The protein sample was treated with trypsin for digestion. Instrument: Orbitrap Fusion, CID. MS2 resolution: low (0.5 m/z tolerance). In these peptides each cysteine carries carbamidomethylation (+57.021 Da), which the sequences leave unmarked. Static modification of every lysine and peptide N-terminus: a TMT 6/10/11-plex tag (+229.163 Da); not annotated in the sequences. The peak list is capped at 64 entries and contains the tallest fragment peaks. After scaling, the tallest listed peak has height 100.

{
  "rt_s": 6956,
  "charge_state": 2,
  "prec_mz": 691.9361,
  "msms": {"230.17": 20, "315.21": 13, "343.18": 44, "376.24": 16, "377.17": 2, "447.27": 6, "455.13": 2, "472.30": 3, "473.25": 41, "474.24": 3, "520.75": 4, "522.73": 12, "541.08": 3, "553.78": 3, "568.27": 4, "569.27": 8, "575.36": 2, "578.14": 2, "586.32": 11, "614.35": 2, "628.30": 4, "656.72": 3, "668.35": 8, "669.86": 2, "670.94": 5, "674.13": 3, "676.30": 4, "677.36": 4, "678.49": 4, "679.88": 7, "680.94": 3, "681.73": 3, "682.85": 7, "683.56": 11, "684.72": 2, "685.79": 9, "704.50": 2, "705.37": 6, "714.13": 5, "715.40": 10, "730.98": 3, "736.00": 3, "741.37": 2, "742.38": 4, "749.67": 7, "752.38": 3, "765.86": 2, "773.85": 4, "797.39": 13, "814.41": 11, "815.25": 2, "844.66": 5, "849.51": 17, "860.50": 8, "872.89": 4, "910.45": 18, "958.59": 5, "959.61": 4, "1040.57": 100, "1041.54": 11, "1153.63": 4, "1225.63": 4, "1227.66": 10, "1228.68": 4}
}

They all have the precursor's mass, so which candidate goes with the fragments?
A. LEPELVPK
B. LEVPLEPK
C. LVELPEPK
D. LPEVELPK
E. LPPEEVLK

Candidate D.

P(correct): 0.99
Peak labels: 376.24 is y1; 473.25 is y2; 586.32 is y3; 715.40 is y4; 814.41 is y5; 472.30 is y6++; 1040.57 is y7; 520.75 is y7++; 343.18 is b1; 569.27 is b3; 668.35 is b4; 797.39 is b5; 910.45 is b6; 568.27 is y3-H2O; 315.21 is a1; 682.85 is p-H2O++; 377.17 is y1 isotope; 474.24 is y2 isotope; 815.25 is y5 isotope; 1041.54 is y7 isotope